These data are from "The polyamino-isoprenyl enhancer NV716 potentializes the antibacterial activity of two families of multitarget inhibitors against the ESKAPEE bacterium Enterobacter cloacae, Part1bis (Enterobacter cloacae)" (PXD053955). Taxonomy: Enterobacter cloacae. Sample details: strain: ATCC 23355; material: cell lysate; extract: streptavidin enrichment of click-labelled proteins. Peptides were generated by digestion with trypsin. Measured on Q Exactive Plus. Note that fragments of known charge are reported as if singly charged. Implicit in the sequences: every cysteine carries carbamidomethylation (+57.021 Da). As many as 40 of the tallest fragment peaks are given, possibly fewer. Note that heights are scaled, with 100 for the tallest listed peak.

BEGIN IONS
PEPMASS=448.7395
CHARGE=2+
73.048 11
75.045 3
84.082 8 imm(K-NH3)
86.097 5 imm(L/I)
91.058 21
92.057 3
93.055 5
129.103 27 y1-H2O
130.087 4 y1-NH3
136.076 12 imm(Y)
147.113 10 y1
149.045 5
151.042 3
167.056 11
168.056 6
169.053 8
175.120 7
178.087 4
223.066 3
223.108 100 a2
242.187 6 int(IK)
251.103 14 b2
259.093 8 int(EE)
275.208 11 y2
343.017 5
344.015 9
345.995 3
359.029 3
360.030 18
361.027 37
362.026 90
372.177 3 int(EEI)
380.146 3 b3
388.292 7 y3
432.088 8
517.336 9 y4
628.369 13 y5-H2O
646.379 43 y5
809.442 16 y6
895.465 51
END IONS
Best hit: SYEEIKK
Estimated confidence: 99%
Modified residues: none
Elemental formula: C40H65N9O14
Calculated mass: 895.4651 Da
Error: -0.7 ppm
Explained intensity: 49%
Bonds covered: 6 of 6
Order taken from the database: none